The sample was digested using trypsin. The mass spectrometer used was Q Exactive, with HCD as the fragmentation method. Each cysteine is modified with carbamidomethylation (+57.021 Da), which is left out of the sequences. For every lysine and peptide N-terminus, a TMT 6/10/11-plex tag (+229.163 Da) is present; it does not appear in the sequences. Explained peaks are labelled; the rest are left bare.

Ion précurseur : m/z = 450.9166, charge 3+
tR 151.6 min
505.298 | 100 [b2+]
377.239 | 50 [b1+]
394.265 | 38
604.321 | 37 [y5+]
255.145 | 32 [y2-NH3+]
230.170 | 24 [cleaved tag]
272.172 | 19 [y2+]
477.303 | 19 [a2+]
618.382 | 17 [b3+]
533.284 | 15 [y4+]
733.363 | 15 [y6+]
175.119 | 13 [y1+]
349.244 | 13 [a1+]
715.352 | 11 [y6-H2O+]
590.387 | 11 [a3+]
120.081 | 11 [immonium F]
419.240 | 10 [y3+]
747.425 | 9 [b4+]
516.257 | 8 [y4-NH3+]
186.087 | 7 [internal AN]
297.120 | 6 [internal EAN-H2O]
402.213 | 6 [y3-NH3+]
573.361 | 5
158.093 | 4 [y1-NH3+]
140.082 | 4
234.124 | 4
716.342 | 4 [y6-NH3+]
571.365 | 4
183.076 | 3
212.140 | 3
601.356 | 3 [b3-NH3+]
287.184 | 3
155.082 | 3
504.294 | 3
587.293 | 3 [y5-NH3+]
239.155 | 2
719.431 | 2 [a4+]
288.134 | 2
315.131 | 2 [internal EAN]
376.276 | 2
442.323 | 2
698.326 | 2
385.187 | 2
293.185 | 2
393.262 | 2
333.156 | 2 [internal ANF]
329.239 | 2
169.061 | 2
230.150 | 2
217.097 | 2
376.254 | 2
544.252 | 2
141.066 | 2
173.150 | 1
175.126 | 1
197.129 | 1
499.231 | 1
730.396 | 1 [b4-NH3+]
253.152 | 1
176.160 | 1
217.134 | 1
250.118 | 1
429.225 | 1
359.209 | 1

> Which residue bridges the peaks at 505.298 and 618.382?
Observed 113.084, residue mass 113.084, matched to leucine or isoleucine (L/I).

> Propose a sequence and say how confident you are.
- FQIEANFPR (prob. 0.99)